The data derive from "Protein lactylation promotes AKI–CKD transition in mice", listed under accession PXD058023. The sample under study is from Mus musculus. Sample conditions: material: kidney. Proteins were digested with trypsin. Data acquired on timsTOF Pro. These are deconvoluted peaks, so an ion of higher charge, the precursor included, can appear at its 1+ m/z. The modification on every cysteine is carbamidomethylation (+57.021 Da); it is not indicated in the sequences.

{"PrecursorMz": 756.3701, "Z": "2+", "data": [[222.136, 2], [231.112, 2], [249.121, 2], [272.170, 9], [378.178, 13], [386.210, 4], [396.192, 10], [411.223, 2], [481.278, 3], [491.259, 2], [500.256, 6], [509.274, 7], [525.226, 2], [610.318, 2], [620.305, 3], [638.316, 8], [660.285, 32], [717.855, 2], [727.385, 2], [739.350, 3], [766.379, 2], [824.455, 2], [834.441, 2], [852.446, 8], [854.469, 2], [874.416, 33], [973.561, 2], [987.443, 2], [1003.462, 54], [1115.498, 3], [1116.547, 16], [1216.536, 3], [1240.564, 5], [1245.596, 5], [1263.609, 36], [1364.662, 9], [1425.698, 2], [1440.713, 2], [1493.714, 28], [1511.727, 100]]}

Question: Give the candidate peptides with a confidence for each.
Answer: FTFIEK[hydroxyisobutyryl]CNNPR
Match confidence: high, 90%
Not ruled out: n/a

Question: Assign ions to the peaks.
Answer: 272.170 y(2) +PR, 386.210 y(3) +N, 500.256 y(4) +N, 660.285 y(5) +C, 874.416 y(6) +K[hydroxyisobutyryl], 1003.462 y(7) +E, 1116.547 y(8) +I, 1263.609 y(9) +F, 1364.662 y(10) +T, 249.121 b(2) +FT, 396.192 b(3) +F, 509.274 b(4) +I, 638.316 b(5) +E, 852.446 b(6) +K[hydroxyisobutyryl], 1240.564 b(9) +CNN, 1245.596 y(9)-H2O, 231.112 b(2)-H2O, 378.178 b(3)-H2O, 491.259 b(4)-H2O, 620.305 b(5)-H2O, 834.441 b(6)-H2O, 481.278 a(4), 610.318 a(5), 824.455 a(6), 1511.727 precursor